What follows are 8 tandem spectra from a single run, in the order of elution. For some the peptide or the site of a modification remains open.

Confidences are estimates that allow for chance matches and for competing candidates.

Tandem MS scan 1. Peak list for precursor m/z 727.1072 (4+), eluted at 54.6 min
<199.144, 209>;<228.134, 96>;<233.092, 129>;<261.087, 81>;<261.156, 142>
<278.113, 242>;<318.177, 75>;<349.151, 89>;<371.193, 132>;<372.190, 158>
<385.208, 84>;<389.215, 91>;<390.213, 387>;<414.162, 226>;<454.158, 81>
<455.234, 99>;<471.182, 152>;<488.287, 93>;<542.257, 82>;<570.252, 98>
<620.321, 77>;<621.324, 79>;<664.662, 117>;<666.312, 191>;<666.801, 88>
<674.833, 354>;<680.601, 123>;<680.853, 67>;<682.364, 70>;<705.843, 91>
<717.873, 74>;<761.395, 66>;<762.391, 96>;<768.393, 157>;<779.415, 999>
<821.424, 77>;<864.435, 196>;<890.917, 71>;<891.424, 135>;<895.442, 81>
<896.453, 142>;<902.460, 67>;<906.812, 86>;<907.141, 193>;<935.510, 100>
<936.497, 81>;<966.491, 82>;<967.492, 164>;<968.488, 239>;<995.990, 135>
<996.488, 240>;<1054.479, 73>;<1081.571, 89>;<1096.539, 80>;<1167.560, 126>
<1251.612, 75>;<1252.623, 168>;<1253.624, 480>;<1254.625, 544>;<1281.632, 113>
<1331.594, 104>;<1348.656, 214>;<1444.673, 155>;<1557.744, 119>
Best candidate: YNAC(+57.02)LWLHSDALIPSNDGVPNLHGNK (good)
Precursor error: +0.7 ppm
Taxon: Psylliodes chrysocephalus
Peak annotations:
  261.09 b2-NH3
  261.16 y2
  278.11 b2
  318.18 y3
  349.15 b3
  390.21 y7++
  414.16 internal PSND
  455.23 y4
  471.18 internal PSNDG
  570.25 internal PSNDGV
  666.31 y13-NH3++
  674.83 y13++
  682.36 y6
  762.39 y7-NH3
  779.42 y7
  935.51 y9
  1251.61 y12
  1331.59 b11
  1348.66 y13
  1444.67 b12
  1557.74 b13

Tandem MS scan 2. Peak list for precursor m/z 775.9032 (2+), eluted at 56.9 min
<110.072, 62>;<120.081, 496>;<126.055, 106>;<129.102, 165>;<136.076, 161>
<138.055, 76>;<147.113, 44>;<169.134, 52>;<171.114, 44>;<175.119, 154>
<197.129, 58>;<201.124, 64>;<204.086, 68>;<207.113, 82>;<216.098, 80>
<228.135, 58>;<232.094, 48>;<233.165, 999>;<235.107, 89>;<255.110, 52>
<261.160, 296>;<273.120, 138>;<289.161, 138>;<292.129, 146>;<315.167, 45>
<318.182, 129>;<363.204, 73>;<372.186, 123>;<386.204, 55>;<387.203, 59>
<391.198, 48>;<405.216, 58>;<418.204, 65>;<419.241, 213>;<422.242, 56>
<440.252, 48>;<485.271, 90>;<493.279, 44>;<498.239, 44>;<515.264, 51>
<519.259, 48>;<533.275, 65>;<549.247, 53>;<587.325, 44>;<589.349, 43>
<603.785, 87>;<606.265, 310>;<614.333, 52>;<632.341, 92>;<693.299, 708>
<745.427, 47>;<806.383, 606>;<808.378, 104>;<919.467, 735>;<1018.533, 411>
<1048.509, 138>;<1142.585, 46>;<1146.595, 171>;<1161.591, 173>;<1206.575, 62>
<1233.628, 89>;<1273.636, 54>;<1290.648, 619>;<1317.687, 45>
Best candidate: FIGSQVLLSGMENR (firm)
Precursor error: -0.3 ppm
Taxon: Psylliodes chrysocephalus
Peak annotations:
  120.08 Imm-F
  171.11 internal IG
  175.12 y1
  201.12 internal LS
  216.10 internal SQ
  228.14 internal QV
  233.17 a2
  255.11 internal GSQ-H2O
  261.16 b2
  273.12 internal GSQ
  289.16 y2
  315.17 internal SQV
  318.18 b3
  372.19 internal GSQV
  386.20 internal IGSQ
  387.20 b4-H2O
  405.22 b4
  418.20 y3
  515.26 b5-H2O
  533.28 b5
  549.25 y4
  606.27 y5
  614.33 b6-H2O
  632.34 b6
  693.30 y6
  745.43 b7
  806.38 y7
  919.47 y8
  1018.53 y9
  1146.60 y10
  1233.63 y11
  1290.65 y12
Another precursor seems to contribute: AYGVLDENTGIPFR (2+), giving b2 235.11, b3 292.13, b4 391.20, y3 419.24, y5 589.35, y9 1048.51, y10 1161.59, y12 1317.69

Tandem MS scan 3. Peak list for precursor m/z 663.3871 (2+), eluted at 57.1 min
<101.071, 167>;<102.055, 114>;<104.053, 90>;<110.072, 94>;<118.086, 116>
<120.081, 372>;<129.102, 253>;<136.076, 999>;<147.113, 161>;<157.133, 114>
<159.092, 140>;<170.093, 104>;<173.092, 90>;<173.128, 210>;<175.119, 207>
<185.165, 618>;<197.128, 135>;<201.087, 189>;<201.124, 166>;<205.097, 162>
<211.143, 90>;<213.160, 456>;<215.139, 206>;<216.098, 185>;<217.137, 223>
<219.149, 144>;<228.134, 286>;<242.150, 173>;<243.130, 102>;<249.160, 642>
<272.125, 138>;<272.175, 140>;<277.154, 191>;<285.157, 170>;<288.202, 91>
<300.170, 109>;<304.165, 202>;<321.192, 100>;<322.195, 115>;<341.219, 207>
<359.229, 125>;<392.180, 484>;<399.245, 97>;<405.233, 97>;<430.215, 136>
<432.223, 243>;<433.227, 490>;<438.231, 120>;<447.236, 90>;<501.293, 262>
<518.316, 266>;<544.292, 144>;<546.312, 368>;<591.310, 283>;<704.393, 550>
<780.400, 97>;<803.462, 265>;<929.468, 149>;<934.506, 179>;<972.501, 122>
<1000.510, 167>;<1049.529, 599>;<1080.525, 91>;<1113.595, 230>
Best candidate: ELELQVLTGPVK (tentative)
Peak annotations:
  101.07 Imm-Q
  102.06 a1
  129.10 y1-H2O
  147.11 y1
  215.14 a2
  243.13 b2
  501.29 y5

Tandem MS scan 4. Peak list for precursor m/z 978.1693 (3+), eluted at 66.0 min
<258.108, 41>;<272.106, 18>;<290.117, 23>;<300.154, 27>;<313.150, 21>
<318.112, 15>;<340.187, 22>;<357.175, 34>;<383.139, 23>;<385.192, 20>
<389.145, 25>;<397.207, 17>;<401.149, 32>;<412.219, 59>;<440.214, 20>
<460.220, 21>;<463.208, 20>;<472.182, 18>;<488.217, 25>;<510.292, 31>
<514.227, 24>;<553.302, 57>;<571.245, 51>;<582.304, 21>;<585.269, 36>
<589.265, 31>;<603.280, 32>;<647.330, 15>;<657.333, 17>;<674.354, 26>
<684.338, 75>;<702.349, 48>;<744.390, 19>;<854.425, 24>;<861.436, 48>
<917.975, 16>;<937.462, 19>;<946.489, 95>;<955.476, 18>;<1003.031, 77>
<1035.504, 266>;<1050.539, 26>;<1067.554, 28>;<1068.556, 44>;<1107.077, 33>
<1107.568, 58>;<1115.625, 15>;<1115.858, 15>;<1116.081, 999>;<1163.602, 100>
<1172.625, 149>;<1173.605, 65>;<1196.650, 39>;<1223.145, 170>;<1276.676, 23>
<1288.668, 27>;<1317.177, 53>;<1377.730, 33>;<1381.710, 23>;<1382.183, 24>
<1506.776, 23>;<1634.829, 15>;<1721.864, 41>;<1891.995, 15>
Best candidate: VAEGMTLPELGISQETIKPSGFAIQC(+57.02)R (firm)
Precursor error: +0.9 ppm
Taxon: Psylliodes chrysocephalus
Peak annotations:
  258.11 internal QE
  272.11 internal GMT-H2O
  290.12 internal GMT
  300.15 b3
  318.11 internal EGM
  340.19 internal LPE
  357.18 b4
  397.21 internal PELG
  460.22 a5
  463.21 y3
  488.22 b5
  510.29 internal PELGI
  582.30 y10++
  589.27 b6
  647.33 y5
  674.35 a7
  684.34 b7-H2O
  702.35 b7
  861.44 y15++
  917.98 y16++
  946.49 y17++
  1003.03 y18++
  1035.50 y9
  1067.55 y19++
  1107.08 y20-H2O++
  1107.57 y20-NH3++
  1116.08 y20++
  1163.60 y10
  1172.63 y21++
  1223.15 y22++
  1276.68 y11
  1288.67 y23++
  1317.18 y24++
  1377.73 y12
  1381.71 y25++
  1506.78 y13
  1634.83 y14
  1721.86 y15

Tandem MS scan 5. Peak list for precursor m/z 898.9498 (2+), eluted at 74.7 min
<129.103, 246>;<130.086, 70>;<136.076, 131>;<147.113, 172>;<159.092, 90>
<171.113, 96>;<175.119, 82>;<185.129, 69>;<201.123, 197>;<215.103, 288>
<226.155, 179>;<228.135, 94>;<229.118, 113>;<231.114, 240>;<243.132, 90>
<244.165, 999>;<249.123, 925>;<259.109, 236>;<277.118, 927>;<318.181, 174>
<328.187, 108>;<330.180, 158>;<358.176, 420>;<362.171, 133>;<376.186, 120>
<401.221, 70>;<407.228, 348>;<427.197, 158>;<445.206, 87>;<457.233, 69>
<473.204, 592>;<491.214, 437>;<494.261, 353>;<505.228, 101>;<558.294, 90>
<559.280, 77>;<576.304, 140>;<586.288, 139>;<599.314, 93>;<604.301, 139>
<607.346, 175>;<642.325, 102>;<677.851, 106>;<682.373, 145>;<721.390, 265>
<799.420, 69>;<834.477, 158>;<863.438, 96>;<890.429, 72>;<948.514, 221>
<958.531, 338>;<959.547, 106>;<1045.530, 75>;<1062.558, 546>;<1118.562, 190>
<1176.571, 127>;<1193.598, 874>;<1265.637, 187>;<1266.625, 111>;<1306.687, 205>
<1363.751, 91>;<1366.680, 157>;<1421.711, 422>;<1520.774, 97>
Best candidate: EFVDIMNNLNLSYPK (firm)
Precursor error: +2.0 ppm
Taxon: Psylliodes chrysocephalus
Peak annotations:
  129.10 y1-H2O
  130.09 y1-NH3
  136.08 Imm-Y
  147.11 y1
  201.12 internal LS
  215.10 internal VD
  226.16 y2-H2O
  228.14 internal NL
  229.12 internal DI
  244.17 y2
  249.12 a2
  259.11 b2-H2O
  277.12 b2
  328.19 internal VDI
  358.18 b3-H2O
  362.17 internal FVD
  376.19 b3
  407.23 y3
  473.20 b4-H2O
  491.21 b4
  494.26 y4
  576.30 a5
  586.29 b5-H2O
  604.30 b5
  607.35 y5
  721.39 y6
  834.48 y7
  890.43 precursor-NH3++
  948.51 y8
  1045.53 y9-NH3
  1062.56 y9
  1176.57 y10-NH3
  1193.60 y10
  1306.69 y11
  1421.71 y12
  1520.77 y13

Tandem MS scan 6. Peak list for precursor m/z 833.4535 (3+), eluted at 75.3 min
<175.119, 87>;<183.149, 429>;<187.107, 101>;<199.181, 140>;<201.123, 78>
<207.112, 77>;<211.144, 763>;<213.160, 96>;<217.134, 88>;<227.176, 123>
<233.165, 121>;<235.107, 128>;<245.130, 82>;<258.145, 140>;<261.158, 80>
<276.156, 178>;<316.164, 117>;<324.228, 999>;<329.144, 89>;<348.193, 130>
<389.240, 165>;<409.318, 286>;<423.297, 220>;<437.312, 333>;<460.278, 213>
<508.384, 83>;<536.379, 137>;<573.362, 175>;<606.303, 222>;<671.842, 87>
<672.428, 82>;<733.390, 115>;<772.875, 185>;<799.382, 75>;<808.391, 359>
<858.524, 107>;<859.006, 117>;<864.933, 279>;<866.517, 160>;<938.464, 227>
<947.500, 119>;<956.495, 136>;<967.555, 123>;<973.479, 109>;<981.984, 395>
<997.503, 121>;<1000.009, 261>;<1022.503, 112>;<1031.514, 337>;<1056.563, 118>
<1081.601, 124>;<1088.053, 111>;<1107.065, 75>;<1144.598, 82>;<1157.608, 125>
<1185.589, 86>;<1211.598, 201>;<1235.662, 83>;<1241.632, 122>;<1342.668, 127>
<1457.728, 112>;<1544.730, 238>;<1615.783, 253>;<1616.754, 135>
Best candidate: LPLIVSFIASDTC(+57.02)NTGHVLALEK (good)
Precursor error: +5.4 ppm
Taxon: Psylliodes chrysocephalus
Peak annotations:
  183.15 a2
  187.11 internal VS
  199.18 internal LI-CO
  207.11 internal SF-CO
  211.14 b2
  213.16 internal IV
  227.18 internal LI
  233.17 internal FI-CO
  235.11 internal SF
  258.15 y2-H2O
  261.16 internal FI
  276.16 y2
  324.23 b3
  348.19 internal SFI
  389.24 y3
  409.32 a4
  423.30 internal PLIV
  437.31 b4
  460.28 y4
  508.38 a5
  536.38 b5
  573.36 y5
  671.84 y12++
  672.43 y6
  772.88 y14++
  799.38 y15-H2O++
  808.39 y15++
  864.93 y16++
  866.52 y8
  938.46 y17++
  967.56 y9
  973.48 y18-NH3++
  981.98 y18++
  1022.50 y19-H2O++
  1031.51 y19++
  1081.60 y10
  1088.05 y20++
  1144.60 y21++
  1241.63 y11
  1342.67 y12
  1457.73 y13
  1544.73 y14
  1615.78 y15

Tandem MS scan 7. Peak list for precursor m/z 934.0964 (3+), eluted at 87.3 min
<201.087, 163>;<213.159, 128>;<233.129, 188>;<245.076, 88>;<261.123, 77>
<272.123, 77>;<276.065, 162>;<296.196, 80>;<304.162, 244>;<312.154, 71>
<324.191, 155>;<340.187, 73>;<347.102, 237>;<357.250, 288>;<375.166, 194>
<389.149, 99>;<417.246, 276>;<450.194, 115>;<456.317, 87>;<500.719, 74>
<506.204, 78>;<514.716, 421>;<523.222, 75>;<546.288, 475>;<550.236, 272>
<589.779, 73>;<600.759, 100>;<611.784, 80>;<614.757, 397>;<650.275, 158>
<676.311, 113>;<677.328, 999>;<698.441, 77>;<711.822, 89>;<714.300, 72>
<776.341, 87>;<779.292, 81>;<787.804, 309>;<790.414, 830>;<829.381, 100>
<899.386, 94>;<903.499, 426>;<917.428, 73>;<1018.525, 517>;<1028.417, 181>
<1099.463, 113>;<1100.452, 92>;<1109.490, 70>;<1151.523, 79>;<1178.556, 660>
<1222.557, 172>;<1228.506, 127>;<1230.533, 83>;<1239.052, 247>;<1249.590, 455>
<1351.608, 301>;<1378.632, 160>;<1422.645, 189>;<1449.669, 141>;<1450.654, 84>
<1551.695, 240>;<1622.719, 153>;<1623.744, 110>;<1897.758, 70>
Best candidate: (-17.03)-QIVPYNMAHNAEAEAC(+57.02)DLLMEIER (firm)
Precursor error: +0.3 ppm
Taxon: Psylliodes chrysocephalus
Peak annotations:
  201.09 internal AE
  213.16 internal IV
  233.13 internal PY-CO
  261.12 internal PY
  272.12 internal AEA
  276.07 internal C(+57.02)D
  296.20 a3
  304.16 y2
  324.19 b3
  347.10 internal AC(+57.02)D
  375.17 internal PYN
  389.15 internal C(+57.02)DL
  417.25 y3
  506.20 internal PYNM
  546.29 y4
  589.78 y9++
  611.78 b11++
  676.31 b12++
  677.33 y5
  711.82 b13++
  714.30 internal PYNMAH
  776.34 b14++
  790.41 y6
  829.38 b7
  903.50 y7
  1018.53 y8
  1151.52 b10
  1178.56 y9
  1222.56 b11
  1230.53 y21-NH3++
  1239.05 y21++
  1249.59 y10
  1351.61 b12
  1378.63 y11
  1422.65 b13
  1449.67 y12
  1551.70 b14
  1622.72 b15
  1897.76 b17

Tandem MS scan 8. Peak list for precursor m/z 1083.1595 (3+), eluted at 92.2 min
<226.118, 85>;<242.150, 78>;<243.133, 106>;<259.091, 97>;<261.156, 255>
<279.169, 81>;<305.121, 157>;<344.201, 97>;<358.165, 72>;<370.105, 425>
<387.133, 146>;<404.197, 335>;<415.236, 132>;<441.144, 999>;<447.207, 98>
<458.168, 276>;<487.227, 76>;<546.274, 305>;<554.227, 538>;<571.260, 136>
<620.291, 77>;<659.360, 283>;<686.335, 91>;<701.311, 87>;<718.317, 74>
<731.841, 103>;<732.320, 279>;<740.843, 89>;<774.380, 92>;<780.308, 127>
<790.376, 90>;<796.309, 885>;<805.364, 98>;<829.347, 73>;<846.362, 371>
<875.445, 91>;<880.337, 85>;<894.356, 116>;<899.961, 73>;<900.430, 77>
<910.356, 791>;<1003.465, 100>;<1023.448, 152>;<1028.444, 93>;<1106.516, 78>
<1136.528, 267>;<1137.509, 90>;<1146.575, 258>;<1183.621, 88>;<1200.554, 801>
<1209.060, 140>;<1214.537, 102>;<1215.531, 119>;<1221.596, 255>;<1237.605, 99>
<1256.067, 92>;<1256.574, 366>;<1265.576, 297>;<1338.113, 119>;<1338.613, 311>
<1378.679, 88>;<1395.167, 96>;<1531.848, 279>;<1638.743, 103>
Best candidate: IVMAMIDTAC(+57.02)SSTVEEMLELLNPC(+57.02)MM(+15.99)NK (tentative); alternatively IVMAMIDTAC(+57.02)SSTVEEMLELLNPC(+57.02)M(+15.99)MNK (tentative)
These differ only in where the modification sits.
Taxon: Psylliodes chrysocephalus
Peak annotations under the best match:
  261.16 y2
  344.20 b3
  415.24 b4
  447.21 internal MAMI
  546.27 b5
  659.36 b6
  732.32 y6-CH4SO
  774.38 b7
  796.31 y6
  846.36 y7-CH4SO
  875.45 b8
  910.36 y7
  1023.45 y8
  1106.52 b10
  1136.53 y9
  1265.58 y10
  1378.68 y11
  1638.74 y13

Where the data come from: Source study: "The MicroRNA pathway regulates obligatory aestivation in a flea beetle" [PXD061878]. Material from Psylliodes chrysocephalus was analysed. Experimental condition: material: whole body, adult females (pool of 4). enzyme=trypsin. Mass spectrometer Q Exactive, fragmentation HCD.